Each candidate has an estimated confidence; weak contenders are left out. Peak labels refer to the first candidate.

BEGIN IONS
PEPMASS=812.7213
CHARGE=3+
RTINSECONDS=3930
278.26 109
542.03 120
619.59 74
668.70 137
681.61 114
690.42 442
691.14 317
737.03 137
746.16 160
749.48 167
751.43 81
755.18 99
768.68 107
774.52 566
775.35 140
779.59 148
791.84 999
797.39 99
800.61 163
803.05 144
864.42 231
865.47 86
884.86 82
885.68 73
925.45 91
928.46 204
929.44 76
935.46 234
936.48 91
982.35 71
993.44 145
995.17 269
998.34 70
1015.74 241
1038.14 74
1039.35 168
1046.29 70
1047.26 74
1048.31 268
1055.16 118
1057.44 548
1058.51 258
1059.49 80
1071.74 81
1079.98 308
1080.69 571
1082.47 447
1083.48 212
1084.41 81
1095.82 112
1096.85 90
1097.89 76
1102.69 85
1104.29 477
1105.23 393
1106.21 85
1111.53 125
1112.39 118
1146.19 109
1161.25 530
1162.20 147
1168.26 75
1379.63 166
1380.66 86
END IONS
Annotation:
278.26	y2 +MK
749.48	y6
864.42	y7 +D
935.46	y8 +A
1082.47	y9 +F
1379.63	y12 +PTV
690.42	y12(2+)
755.18	y13(2+) +E
995.17	y17(2+)
928.46	b8
1057.44	b9 +E
751.43	b13(2+)
1015.74	b18(2+)
1079.98	b19(2+) +E
797.39	b7-18
884.86	y15(2+) or b16-18(2+)
865.47	y7+i
929.44	b8+i
936.48	y8+i
1058.51	b9+i
1083.48	y9+i
1380.66	y12+i
Assignment: M[Oxidation]GDKGYFIEPTVFADVKDEMK 99%
Mass error: +1.3 ppm
Bond coverage: 9 of 20
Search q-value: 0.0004
Residues the ladder does not order: M1-K4, G5-I8, P10-V12, V16-D18, M20-K21

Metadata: Organism(s): Magallana gigas. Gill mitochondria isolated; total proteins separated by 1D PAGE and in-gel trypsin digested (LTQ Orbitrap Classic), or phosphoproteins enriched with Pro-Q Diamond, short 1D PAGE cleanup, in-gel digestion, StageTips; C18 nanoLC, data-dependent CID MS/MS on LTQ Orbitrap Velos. Experimental condition: material: gill mitochondria. Proteins were subjected to digestion with trypsin. Peptide fragmentation: CID. Fragment masses are of low resolution, good to about 0.5 m/z.